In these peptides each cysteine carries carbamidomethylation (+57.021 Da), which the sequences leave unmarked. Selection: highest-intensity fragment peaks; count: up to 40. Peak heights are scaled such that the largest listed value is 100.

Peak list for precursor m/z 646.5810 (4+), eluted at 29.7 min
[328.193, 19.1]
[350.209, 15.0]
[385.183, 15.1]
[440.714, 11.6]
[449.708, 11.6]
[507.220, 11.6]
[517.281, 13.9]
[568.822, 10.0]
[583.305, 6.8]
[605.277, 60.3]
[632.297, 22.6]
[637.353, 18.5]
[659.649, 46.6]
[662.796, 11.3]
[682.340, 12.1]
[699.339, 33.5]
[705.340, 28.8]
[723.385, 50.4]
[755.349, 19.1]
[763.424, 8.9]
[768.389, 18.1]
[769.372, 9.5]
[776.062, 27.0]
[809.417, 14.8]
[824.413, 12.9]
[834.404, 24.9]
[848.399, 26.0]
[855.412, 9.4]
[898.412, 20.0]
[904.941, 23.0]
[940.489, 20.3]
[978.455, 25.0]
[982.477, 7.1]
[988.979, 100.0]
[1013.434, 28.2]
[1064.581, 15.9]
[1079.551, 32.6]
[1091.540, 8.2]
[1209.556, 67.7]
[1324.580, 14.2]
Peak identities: y6²⁺ 385.183 | y7²⁺ 449.708 | y8²⁺ 507.220 | y4 517.281 | y10²⁺ 605.277 | y5 632.297 | y17³⁺ 659.649 | y11²⁺ 662.796 | y18³⁺ 705.340 | y13²⁺ 755.349 | y6 769.372 | y20³⁺ 776.062 | y14²⁺ 848.399 | y7 898.412 | y15²⁺ 904.941 | y17²⁺ 988.979 | y8 1013.434 | y10 1209.556 | y11 1324.580
Putative IDs:
- GTVIVHPAIWGKDPVDEHDVQDR (0.99)
PTMs: none
Chemical formula: C114H175N33O36
Explained intensity: 60%
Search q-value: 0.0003

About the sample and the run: Derived from Arabidopsis thaliana. Thylakoids pelleted from leaf homogenate; plastoglobules released by sonication and floated on sucrose, lyophilized; SDS-PAGE, lanes cut into 7 or 9 slices, in-gel trypsin digestion; label-free nano-LC-MS/MS on Q Exactive. Conditions of this sample: strain: Col-0; time: 2.5 weeks growth; medium: soil, 16 hour photoperiod. The proteins had been digested by trypsin. Acquisition was done on Q Exactive.